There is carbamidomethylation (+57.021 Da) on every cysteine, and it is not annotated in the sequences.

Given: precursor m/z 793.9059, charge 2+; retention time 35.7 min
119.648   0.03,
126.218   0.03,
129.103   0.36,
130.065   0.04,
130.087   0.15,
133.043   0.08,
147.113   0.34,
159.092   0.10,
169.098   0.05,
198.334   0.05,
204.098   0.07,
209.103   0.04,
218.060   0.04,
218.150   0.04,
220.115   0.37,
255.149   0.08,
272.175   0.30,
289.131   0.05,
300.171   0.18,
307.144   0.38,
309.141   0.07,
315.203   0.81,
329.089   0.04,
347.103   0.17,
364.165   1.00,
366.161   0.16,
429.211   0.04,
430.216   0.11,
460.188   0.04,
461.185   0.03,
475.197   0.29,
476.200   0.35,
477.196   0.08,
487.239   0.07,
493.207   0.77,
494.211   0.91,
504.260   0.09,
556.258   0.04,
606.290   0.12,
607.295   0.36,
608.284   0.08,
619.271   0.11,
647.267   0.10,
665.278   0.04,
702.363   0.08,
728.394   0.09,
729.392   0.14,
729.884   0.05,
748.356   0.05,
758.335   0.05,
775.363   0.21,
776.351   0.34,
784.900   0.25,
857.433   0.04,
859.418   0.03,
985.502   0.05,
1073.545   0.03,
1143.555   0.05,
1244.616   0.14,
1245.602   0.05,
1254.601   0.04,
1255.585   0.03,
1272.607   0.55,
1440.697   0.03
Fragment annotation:
147.113	y(1)
218.150	y(2)
315.203	y(3)
859.418	y(8)
430.216	y(8)++
1073.545	y(10)
729.392	y(13)++
728.394	b(6)
857.433	b(7)
985.502	b(8)
1143.555	b(10)
1272.607	b(11)
1440.697	b(13)
129.103	y(1)-H2O
130.087	y(1)-NH3
1254.601	b(11)-H2O
1255.585	b(11)-NH3
1244.616	a(11)
784.900	p-H2O++
Rank 1: EREVTIEQTGEPAK
Match probability: 0.99
Also possible: none found
PTMs: none
Chemical formula: C66H111N19O26
Monoisotopic mass: 1585.7948 Da
Error: +1.6 ppm
Bond coverage: 9 of 13
Residues the ladder does not order: R2-V4, T5-I6, T9-G10

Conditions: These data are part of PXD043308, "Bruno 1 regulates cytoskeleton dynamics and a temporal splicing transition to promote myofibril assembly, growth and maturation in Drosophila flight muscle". The origin of the sample is Drosophila melanogaster. Sample details: material: flight muscle. Digestion enzyme: trypsin. The measurements used Q Exactive HF as the mass spectrometer and HCD for fragmentation.